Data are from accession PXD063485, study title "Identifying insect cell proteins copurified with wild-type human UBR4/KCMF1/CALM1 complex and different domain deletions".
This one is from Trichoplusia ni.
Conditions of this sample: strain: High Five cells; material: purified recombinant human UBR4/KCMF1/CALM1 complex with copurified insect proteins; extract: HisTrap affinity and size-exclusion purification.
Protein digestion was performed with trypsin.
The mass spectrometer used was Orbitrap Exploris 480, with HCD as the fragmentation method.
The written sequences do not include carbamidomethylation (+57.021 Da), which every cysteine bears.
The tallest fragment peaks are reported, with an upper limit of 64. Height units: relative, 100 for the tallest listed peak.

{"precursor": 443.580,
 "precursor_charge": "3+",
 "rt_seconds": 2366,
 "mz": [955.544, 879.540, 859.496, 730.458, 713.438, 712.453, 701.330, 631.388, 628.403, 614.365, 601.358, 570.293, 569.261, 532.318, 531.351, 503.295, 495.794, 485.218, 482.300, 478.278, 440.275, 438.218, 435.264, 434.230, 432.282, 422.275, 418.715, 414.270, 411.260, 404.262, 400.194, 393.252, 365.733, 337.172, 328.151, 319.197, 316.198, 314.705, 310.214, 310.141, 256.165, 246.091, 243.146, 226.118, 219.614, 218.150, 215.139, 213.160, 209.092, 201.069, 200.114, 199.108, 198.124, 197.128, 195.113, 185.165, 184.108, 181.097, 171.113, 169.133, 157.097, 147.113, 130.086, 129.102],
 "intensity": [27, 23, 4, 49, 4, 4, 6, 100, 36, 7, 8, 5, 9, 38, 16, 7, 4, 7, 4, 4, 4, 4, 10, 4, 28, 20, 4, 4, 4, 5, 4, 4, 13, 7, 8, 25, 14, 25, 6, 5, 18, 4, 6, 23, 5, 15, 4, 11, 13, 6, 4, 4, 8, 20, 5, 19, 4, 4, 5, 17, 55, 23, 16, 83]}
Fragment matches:
y1 147.113
y2 218.150
y3 319.197
y4 432.282
y5 531.351
y6 628.403
y6(2+) 314.705
y9 955.544
y9(2+) 478.278
b2 246.091
b6 701.330
y1-H2O 129.102
y1-NH3 130.086
y4-H2O 414.270
internal-PTE-H2O 310.141
internal-PVI 310.214
internal-PTE 328.151
internal-PVIT 411.260
internal-PVITA 482.300
ID: MNKPTEPVITAK (secure, 99%)
Share of listed intensity explained: 36%
Backbone bonds with an ion: 8 of 11
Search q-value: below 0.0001
Protein match: Uncharacterized protein LOC113495061 isoform X1 (LOC113495061, A0A7E5VME9)
Precursor neutral mass: 1327.718 Da
Order not fixed by the main ion series: M1-N2, P4-E6